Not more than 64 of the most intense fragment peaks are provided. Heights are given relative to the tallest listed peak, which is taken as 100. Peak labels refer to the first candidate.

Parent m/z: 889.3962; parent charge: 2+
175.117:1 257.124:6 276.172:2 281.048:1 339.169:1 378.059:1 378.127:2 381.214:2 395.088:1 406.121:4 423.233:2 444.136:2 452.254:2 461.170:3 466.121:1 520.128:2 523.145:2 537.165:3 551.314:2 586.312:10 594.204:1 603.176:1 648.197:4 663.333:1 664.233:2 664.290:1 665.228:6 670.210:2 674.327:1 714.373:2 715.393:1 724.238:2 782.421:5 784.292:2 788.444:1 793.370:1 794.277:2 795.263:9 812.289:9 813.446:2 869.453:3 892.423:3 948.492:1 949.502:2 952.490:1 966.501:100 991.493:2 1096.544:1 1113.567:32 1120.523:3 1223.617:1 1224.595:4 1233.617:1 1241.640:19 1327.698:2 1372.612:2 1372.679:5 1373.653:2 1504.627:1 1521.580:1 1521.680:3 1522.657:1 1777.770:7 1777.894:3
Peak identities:
  175.12 y1 +R
  276.17 y2 +T
  423.23 y3 +F
  586.31 y4 +Y
  782.42 y6 +PV
  869.45 y7 +S
  966.50 y8 +P
  1113.57 y9 +F
  1241.64 y10 +Q
  1372.68 y11 +M
  1521.68 y12 +C(mmts)
  257.12 b3 +AAN
  406.12 b4 +C(mmts)
  537.17 b5 +M
  665.23 b6 +Q
  812.29 b7 +F
  948.49 y8-18
  949.50 y8-17
  1096.54 y9-17
  1223.62 y10-18
  1224.60 y10-17
  1504.63 y12-17
  520.13 b5-17
  648.20 b6-17
  794.28 b7-18
  795.26 b7-17
  378.13 a4
  784.29 a7
  1777.77 precursor
  281.05 internal-C(mmts)M
  381.21 internal-PSPV
  395.09 internal-NC(mmts)M
  466.12 internal-ANC(mmts)M
  523.15 internal-NC(mmts)MQ
Top hit: AANC(mmts)MQFPSPVYFTR
P(correct): 0.99
Mods: methylthio (MMTS) blocking on C4
Molecular formula: C79H116N20O21S3
Precursor error: -0.4 ppm
Bonds covered: 11 of 14
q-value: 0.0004
Protein match: Uncharacterized protein (Tb03.26J7.180, Q580N0)
Protein positions: 34-48
Organism: Trypanosoma brucei
Order not shown by the fragments: A1-N3, P10-V11

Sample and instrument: The sample was obtained from Trypanosoma brucei. The sample: genotype: PIH1D1 RNAi knockdown. The protease used was trypsin. Acquisition instrument: TripleTOF 5600.